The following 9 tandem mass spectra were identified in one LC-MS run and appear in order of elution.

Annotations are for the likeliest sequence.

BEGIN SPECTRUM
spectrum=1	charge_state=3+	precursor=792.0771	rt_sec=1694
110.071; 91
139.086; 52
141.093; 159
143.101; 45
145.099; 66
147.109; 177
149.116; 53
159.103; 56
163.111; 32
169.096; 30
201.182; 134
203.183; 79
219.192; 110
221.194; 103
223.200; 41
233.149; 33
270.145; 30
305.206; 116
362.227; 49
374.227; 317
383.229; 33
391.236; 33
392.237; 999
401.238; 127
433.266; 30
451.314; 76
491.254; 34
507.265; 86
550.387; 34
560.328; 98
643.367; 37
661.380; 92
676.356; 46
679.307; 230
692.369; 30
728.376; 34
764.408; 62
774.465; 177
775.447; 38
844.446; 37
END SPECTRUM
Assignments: 451.31 [y1 +K(+304.21)]; 676.36 [b3 +(+304.21)-ENQ]; 844.45 [b5 +PA]; 491.25 [b6^2 +H]; 110.07 [imm. H]
Interpretation: (+304.21)-ENQPAHFAEHDLTEK(+304.21) [highly likely, 90%]
Elemental formula: C90[13C]14H160N28[15N]2O33
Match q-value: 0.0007
Protein's organism: Penaeus vannamei

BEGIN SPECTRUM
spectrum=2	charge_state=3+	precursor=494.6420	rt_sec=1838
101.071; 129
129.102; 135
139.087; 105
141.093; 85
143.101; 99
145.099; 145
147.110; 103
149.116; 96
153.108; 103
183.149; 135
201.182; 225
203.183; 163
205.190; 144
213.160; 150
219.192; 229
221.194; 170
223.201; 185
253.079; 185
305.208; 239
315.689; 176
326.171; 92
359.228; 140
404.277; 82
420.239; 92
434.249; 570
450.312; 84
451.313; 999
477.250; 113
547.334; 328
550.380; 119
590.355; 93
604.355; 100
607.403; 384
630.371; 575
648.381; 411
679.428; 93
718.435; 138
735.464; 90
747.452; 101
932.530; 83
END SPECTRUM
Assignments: 451.31 [y1 +K(+304.21)]; 550.38 [y2 +V]; 607.40 [y3 +G]; 735.46 [y4 +Q]; 434.25 [b1 +(+304.21)-E]; 547.33 [b2 +I]; 648.38 [b3 +T]; 747.45 [b4 +V]; 932.53 [b6 +QG]; 718.44 [y4-NH3]; 630.37 [b3-H2O]; 101.07 [imm. Q]; 305.21 [tag ion]
Interpretation: (+304.21)-EITVQGVK(+304.21) [almost certain, 99%]
Elemental formula: C52[13C]14H116N16[15N]2O19
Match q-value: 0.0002
Protein's organism: Penaeus vannamei

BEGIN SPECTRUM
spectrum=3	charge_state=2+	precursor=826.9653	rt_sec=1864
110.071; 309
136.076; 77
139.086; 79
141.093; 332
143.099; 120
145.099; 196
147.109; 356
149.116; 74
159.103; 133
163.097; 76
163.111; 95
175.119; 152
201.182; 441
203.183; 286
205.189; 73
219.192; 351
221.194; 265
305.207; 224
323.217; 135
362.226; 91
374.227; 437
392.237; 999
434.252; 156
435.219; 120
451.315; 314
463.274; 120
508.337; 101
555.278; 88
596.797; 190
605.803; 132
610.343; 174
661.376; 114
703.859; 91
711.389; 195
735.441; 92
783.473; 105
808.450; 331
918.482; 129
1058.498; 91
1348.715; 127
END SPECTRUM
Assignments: 451.32 [y1 +K(+304.21)]; 735.44 [y3 +FH]; 610.34 [y8^2]; 434.25 [b1 +(+304.21)-E]; 918.48 [b6]; 110.07 [imm. H]
Interpretation: (+304.21)-EQGLADFHK(+304.21) [highly likely, 90%]
Elemental formula: C60[13C]14H117N19[15N]2O21
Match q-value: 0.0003
Protein's organism: Penaeus vannamei

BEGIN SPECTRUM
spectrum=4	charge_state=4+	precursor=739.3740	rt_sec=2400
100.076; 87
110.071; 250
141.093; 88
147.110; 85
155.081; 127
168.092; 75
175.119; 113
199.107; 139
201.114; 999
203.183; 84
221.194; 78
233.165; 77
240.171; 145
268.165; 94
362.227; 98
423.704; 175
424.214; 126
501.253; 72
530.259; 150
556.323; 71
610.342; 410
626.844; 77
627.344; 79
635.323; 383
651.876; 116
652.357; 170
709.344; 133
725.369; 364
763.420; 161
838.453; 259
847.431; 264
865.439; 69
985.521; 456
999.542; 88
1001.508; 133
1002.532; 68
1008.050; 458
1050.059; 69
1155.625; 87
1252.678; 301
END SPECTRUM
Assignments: 175.12 [y1 +R]; 556.32 [y5]; 362.23 [b1 +(+304.21)-G]; 709.34 [b4 +MTD]; 423.70 [b5^2 +H]; 530.26 [b7^2 +VN]; 610.34 [y6-NH3]; 627.34 [b9-H2O^2]; 110.07 [imm. H]
Interpretation: (+304.21)-GMTDHVNIVIVSDHGMTDTAPGNIR [highly likely, 90%]
Elemental formula: C117[13C]7H204N37[15N]O41S2
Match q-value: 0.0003
Protein's organism: Penaeus vannamei

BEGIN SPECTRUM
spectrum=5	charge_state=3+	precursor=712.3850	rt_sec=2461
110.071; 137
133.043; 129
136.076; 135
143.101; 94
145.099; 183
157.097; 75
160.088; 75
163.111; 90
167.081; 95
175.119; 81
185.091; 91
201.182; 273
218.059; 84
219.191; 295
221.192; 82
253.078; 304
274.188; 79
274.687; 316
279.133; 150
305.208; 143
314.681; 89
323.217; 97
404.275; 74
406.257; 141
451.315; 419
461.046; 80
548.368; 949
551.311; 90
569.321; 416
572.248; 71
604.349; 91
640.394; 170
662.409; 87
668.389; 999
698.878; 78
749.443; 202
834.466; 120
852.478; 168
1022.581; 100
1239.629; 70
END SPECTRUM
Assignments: 451.32 [y1 +K(+304.21)]; 548.37 [y2 +P]; 274.69 [y2^2]; 662.41 [y3 +N]; 749.44 [y4 +S]; 406.26 [b1 +(+304.21)-T]; 569.32 [b2 +Y]; 668.39 [b3 +V]; 852.48 [b5 +PS]; 1022.58 [b7 +LG]; 1239.63 [b9 +C(+57.02)G]; 551.31 [b2-H2O]; 834.47 [b5-H2O]; 640.39 [a3]; 157.10 [PS-CO internal]; 167.08 [PS-H2O internal]; 185.09 [PS internal]; 218.06 [GC(+57.02) internal]; 572.25 [PSLGC(+57.02)G internal]; 133.04 [imm. C(cam)]; 136.08 [imm. Y]
Interpretation: (+304.21)-TYVPSLGC(+57.02)GFSNPK(+304.21) [almost certain, 99%]
Elemental formula: C82[13C]14H151N23[15N]2O27S
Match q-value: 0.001
Protein's organism: Penaeus vannamei

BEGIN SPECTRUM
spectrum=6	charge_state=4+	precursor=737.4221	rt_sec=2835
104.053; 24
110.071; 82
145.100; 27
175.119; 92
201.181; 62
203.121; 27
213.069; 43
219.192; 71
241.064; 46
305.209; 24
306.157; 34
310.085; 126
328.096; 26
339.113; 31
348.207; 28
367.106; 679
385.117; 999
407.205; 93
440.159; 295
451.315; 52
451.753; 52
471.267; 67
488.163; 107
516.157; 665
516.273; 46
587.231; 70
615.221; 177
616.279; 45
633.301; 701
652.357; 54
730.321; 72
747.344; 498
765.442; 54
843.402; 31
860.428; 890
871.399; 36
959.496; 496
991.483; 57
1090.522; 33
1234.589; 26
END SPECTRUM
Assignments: 451.32 [y1 +K(+304.21)]; 652.36 [b3 +(+304.21)-FAE]; 765.44 [b4 +I]; 451.75 [b5^2 +H]; 516.27 [b6^2 +E]; 110.07 [imm. H]; 305.21 [tag ion]
Interpretation: (+304.21)-FAEIHEFGTTDVK(+304.21)DIALK(+304.21) [highly likely, 90%]
Elemental formula: C114[13C]21H216N31[15N]3O38
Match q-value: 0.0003
Protein's organism: Penaeus vannamei

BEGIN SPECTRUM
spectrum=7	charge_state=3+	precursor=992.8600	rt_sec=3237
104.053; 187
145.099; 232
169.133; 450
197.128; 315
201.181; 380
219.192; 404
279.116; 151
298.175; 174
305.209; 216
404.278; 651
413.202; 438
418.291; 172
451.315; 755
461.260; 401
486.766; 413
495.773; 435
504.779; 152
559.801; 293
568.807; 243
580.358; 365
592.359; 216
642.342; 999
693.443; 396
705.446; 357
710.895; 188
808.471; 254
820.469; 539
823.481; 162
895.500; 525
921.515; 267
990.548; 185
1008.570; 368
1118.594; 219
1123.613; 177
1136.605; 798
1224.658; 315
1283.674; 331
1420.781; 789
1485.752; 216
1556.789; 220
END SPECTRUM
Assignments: 451.32 [y1 +K(+304.21)]; 580.36 [y2 +E]; 693.44 [y3 +L]; 808.47 [y4 +D]; 895.50 [y5 +S]; 1123.61 [y7 +DL]; 1224.66 [y8 +T]; 1420.78 [y10 +PV]; 710.90 [y10^2]; 404.28 [b1 +(+304.21)-V]; 592.36 [b3 +ST]; 705.45 [b4 +I]; 820.47 [b5 +D]; 921.52 [b6 +T]; 1136.61 [b8 +SQ]; 1283.67 [b9 +F]; 1485.75 [b11 +MA]; 1556.79 [b12 +A]; 1118.59 [b8-H2O]; 169.13 [PV-CO internal]; 197.13 [PV internal]; 279.12 [FM internal]; 298.18 [PVT internal]; 413.20 [PVTD internal]; 104.05 [imm. M]; 305.21 [tag ion]
Interpretation: (+304.21)-VSTIDTSQFMAAPVTDLSDLEK(+304.21) [almost certain, 99%]
Elemental formula: C116[13C]14H214N30[15N]2O44S
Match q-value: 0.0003
Protein's organism: Penaeus vannamei

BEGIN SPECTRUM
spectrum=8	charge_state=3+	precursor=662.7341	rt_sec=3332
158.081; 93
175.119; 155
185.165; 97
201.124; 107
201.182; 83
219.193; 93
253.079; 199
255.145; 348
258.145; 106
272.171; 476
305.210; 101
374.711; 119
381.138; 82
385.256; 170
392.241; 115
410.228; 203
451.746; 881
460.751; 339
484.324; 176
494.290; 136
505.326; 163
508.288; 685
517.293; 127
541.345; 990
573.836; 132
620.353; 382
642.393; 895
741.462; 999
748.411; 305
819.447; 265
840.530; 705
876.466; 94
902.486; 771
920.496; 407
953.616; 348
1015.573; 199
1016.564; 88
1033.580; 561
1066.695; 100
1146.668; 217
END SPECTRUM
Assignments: 175.12 [y1 +R]; 272.17 [y2 +P]; 385.26 [y3 +I]; 484.32 [y4 +V]; 541.35 [y5 +G]; 642.39 [y6 +T]; 741.46 [y7 +V]; 840.53 [y8 +V]; 953.62 [y9 +L]; 1066.70 [y10 +L]; 392.24 [b1 +(+304.21)-S]; 505.33 [b2 +L]; 620.35 [b3 +D]; 748.41 [b4 +Q]; 819.45 [b5 +A]; 920.50 [b6 +T]; 1033.58 [b7 +L]; 1146.67 [b8 +L]; 255.15 [y2-NH3]; 902.49 [b6-H2O]; 1015.57 [b7-H2O]; 1016.56 [b7-NH3]; 201.12 [VT internal]; 258.15 [VTG internal]; 305.21 [tag ion]
Interpretation: (+304.21)-SLDQATLLVVTGVIPR [almost certain, 99%]
Elemental formula: C82[13C]7H156N23[15N]O26
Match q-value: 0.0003
Protein's organism: Penaeus vannamei

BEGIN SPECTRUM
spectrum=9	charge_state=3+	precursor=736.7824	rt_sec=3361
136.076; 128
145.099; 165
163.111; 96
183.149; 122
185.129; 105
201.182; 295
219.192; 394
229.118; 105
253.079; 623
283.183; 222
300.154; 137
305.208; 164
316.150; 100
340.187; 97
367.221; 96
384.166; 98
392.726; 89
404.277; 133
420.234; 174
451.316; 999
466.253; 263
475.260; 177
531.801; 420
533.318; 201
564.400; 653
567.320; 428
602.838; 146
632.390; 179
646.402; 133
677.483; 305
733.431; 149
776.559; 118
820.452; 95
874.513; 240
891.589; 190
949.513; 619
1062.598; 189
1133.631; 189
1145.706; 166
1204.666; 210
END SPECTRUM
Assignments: 451.32 [y1 +K(+304.21)]; 564.40 [y2 +L]; 677.48 [y3 +I]; 776.56 [y4 +V]; 891.59 [y5 +D]; 404.28 [b1 +(+304.21)-V]; 533.32 [b2 +E]; 632.39 [b3 +V]; 733.43 [b4 +T]; 949.51 [b6 +SE]; 1062.60 [b7 +I]; 1133.63 [b8 +A]; 1204.67 [b9 +A]; 185.13 [IA internal]; 229.12 [EV internal]; 300.15 [AID internal]
Interpretation: (+304.21)-VEVTSEIAAIDVILK(+304.21) [almost certain, 99%]
Elemental formula: C86[13C]14H174N22[15N]2O30
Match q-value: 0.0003
Protein's organism: Penaeus vannamei

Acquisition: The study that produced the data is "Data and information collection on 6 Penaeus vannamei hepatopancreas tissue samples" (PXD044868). Sample species: Penaeus vannamei. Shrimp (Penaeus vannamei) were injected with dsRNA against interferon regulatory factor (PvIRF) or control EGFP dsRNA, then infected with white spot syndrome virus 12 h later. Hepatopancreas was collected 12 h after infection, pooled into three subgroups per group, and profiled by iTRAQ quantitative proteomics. Sample details: material: hepatopancreas; treatment: white spot syndrome virus infection; time: 12 h post infection. The digest was prepared with trypsin. Recorded on Q Exactive HF.